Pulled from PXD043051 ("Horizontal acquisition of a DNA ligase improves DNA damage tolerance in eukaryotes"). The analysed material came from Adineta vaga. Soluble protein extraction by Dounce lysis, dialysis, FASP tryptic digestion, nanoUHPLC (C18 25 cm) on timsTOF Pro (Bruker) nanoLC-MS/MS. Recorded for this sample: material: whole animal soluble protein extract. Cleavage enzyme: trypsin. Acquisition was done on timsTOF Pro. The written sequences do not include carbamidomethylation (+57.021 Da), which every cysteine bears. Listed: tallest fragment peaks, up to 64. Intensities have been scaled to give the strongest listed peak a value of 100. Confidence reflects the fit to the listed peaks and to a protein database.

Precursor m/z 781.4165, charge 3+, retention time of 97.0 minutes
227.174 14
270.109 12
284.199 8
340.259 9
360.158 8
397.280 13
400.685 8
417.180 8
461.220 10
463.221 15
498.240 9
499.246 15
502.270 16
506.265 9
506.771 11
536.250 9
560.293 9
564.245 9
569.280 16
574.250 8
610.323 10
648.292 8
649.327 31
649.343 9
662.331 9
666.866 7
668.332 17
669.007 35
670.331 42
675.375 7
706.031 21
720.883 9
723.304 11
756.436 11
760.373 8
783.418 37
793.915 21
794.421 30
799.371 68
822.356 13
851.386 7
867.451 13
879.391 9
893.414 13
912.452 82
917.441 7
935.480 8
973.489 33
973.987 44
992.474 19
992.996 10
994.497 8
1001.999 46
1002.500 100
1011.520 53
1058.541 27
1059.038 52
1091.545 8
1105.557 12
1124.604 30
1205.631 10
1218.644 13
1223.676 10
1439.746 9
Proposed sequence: LLLGPDFFTDVIVIETADHAR
Conf.: 0.99
Theoretical neutral mass: 2341.2318 Da
Mass error: -1.8 ppm
Bond coverage: 14 of 20
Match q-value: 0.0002
Observed mass: 2341.228 Da
Cleavage: one end was not made by the enzyme
Peak labels: 227.174 [b(2)] | 270.109 [int. GPD] | 284.199 [int. LLG] | 340.259 [b(3)] | 360.158 [int. PDF] | 397.280 [b(4)] | 417.180 [int. GPDF] | 463.221 [int. FTDV] | 498.240 [y(4)] | 506.265 [y(9) 2+] | 506.771 [y(9) 2+ iso1] | 569.280 [y(5)] | 668.332 [y(18) 3+] | 670.331 [y(6)] | 706.031 [y(19) 3+] | 723.304 [int. PDFFTD] | 756.436 [b(7)] | 793.915 [y(14) 2+] | 794.421 [y(14) 2+ iso1] | 799.371 [y(7)] | 867.451 [y(15) 2+] | 912.452 [y(8)] | 973.489 [y(17) 2+] | 973.987 [y(17) 2+ iso1] | 992.996 [y(18)-H2O 2+] | 994.497 [y(9)-NH3] | 1001.999 [y(18) 2+] | 1002.500 [y(18) 2+ iso1] | 1011.520 [y(9)] | 1058.541 [y(19) 2+] | 1059.038 [y(19) 2+ iso1] | 1124.604 [y(10)] | 1218.644 [b(11)] | 1223.676 [y(11)] | 1439.746 [y(13)]